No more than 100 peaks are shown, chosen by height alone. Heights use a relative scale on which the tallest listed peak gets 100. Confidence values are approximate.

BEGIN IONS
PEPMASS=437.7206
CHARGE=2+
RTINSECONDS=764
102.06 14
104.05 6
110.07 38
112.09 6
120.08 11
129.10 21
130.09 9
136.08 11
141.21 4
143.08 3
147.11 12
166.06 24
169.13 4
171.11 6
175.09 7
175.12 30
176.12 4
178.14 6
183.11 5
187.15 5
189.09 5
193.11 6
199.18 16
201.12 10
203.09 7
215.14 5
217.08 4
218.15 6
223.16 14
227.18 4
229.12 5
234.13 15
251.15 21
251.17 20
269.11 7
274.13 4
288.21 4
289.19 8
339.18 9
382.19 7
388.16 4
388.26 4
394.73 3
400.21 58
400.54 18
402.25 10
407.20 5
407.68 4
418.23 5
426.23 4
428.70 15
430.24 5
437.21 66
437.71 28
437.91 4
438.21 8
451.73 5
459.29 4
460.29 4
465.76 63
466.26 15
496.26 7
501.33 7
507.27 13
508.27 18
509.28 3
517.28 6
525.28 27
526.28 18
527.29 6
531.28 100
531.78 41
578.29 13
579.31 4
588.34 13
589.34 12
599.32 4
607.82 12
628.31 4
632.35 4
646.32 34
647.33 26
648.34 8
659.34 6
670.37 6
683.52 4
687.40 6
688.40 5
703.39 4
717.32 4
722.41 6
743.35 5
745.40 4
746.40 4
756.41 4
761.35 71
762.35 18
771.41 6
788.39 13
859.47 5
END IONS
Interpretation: IDEDNIR
Posterior probability: 99%
Also possible: none
Modified residues: none | Molecular formula: C35H59N11O15 | Theoretical neutral mass: 873.4192 Da | Precursor error: +8.5 ppm | Explained intensity: 17% | Cleavages seen: 6 of 6 | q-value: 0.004
Peak annotations: [(761.35, "y_6"), (646.32, "y_5"), (175.12, "y_1"), (762.35, "y_6 13C"), (102.06, "immonium E"), (201.12, "a_2"), (402.25, "y_3"), (517.28, "y_4"), (112.09, "immonium R-NH3"), (229.12, "b_2"), (288.21, "y_2"), (628.31, "y_5-H2O"), (176.12, "y_1 13C")]
Looks chimeric with: EARPAPVEAVAAK [z=3] - y_1 147.11, y_2 218.15, y_3 289.19, y_4 388.26, b_5 525.28, y_6 588.34

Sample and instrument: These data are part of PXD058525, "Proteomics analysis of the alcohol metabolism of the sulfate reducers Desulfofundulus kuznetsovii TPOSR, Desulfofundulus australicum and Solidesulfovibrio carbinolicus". Digestion protease: trypsin. Instrument: Orbitrap Exploris 480 (fragmentation by HCD).